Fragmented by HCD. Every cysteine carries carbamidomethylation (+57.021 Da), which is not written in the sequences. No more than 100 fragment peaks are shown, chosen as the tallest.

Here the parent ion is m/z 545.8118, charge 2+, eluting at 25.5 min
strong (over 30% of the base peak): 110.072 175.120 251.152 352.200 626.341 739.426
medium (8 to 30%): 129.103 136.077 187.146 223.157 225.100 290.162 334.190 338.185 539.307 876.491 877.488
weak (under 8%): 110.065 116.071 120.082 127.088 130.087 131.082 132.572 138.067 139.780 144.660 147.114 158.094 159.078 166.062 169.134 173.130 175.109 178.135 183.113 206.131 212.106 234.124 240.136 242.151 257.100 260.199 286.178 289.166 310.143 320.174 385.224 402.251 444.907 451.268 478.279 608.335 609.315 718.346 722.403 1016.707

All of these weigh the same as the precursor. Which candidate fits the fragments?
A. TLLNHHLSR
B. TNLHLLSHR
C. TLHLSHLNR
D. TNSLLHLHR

Option C.

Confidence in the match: 0.99
Peak labels:
110.072: immonium H
158.094: y1-NH3
175.120: y1
187.146: a2
223.157: int. LH-CO
225.100: int. SH
251.152: int. LH
289.166: y2
320.174: int. HLS-H2O
334.190: b3-H2O
338.185: int. HLS
352.200: b3
385.224: y3-NH3
402.251: y3
451.268: int. LHLS
539.307: y4
608.335: y5-H2O
609.315: y5-NH3
626.341: y5
722.403: y6-NH3
739.426: y6
876.491: y7